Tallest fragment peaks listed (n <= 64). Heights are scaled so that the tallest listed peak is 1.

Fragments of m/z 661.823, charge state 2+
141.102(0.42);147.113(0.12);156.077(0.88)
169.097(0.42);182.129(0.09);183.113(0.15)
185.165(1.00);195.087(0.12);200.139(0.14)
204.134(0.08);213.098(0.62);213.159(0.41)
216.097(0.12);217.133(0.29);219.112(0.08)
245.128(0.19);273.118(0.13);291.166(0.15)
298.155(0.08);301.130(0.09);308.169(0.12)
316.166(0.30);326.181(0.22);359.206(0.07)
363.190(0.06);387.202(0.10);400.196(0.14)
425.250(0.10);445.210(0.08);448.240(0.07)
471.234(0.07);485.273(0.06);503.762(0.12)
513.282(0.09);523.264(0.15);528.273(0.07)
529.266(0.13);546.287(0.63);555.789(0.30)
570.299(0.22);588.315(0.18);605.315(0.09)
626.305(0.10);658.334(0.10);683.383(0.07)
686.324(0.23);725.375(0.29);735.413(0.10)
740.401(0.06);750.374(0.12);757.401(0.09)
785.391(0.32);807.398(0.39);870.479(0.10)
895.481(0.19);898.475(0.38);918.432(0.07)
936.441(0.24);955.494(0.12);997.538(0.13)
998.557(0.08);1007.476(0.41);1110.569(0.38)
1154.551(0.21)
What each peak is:
| m/z | ion |
|---|---|
| 147.113 | y(1) |
| 204.134 | y(2) |
| 291.166 | y(3) |
| 546.287 | y(6) |
| 750.374 | y(8) |
| 807.398 | y(9) |
| 936.441 | y(10) |
| 1007.476 | y(11) |
| 1154.551 | y(12) |
| 626.305 | y(13)^2 |
| 169.097 | b(2) |
| 316.166 | b(3) |
| 387.202 | b(4) |
| 528.273 | y(6)-H2O |
| 529.266 | y(6)-NH3 |
| 918.432 | y(10)-H2O |
| 298.155 | b(3)-H2O |
| 141.102 | a(2) |
| 359.206 | a(4) |
| 216.097 | int ASG |
| 445.210 | int PFAE |
Call: APFAEGGFPSASGK - 99%
Chemical formula: C60H87N15O19 | Calculated monoisotopic mass: 1321.6303 Da | Intensity explained: 33% | Source protein: Molybdopterin oxidoreductase (Rmet_3151, Q1LIK3) | Protein positions: 527-540 | Precursor neutral mass: 1321.631 Da | Stretches of unproven order: G7-F8, P9-A11

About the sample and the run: Origin (species): Cupriavidus metallidurans CH34. Experimental condition: medium: Tris-buffered mineral salt medium with sodium gluconate. The protein sample was treated with trypsin for digestion. Recorded with HCD fragmentation (instrument: Orbitrap Exploris 480).